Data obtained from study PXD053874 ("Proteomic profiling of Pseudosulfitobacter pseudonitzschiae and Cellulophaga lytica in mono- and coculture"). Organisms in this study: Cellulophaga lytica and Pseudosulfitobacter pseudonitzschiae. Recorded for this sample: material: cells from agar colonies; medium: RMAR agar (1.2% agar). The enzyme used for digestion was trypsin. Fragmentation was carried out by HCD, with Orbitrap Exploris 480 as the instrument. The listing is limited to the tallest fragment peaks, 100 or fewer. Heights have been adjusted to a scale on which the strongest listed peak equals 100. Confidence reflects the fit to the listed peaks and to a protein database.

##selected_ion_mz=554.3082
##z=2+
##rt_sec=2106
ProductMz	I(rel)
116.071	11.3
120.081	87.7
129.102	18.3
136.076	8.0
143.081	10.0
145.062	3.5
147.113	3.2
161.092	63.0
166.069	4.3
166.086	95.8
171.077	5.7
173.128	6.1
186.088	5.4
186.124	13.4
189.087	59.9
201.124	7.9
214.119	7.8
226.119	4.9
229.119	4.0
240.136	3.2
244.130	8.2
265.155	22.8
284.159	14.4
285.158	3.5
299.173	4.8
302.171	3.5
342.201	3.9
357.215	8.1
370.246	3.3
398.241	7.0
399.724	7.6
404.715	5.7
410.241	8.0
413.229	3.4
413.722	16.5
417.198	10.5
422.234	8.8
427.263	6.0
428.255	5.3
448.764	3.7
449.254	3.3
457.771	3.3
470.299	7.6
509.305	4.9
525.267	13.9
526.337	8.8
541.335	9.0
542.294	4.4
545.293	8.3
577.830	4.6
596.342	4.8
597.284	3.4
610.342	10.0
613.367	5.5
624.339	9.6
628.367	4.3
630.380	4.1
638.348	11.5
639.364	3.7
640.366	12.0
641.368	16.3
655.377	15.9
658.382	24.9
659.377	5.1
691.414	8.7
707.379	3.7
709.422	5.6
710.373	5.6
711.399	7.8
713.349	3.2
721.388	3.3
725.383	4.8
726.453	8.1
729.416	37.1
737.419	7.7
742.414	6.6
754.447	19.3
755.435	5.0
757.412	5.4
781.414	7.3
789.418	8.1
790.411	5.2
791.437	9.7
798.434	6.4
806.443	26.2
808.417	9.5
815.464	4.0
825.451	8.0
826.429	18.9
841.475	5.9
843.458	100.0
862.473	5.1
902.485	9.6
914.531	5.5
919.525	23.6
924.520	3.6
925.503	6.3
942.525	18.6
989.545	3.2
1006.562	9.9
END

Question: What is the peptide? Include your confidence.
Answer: TSIFVNADLK
Certainty: firm
Competing matches: none found

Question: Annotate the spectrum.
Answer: [(147.11, "y1"), (659.38, "y6"), (806.44, "y7"), (919.53, "y8"), (1006.56, "y9"), (189.09, "b2"), (302.17, "b3"), (129.10, "y1-H2O"), (357.22, "y3-H2O"), (428.26, "y4-H2O"), (542.29, "y5-H2O"), (641.37, "y6-H2O"), (789.42, "y7-NH3"), (989.55, "y9-NH3"), (171.08, "b2-H2O"), (284.16, "b3-H2O"), (161.09, "a2"), (545.29, "prec-H2O++"), (285.16, "internal VNA"), (120.08, "imm(F)")]

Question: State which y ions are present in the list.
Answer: y1, y6, y7, y8 and y9.

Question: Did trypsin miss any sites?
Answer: Missed cleavages: none.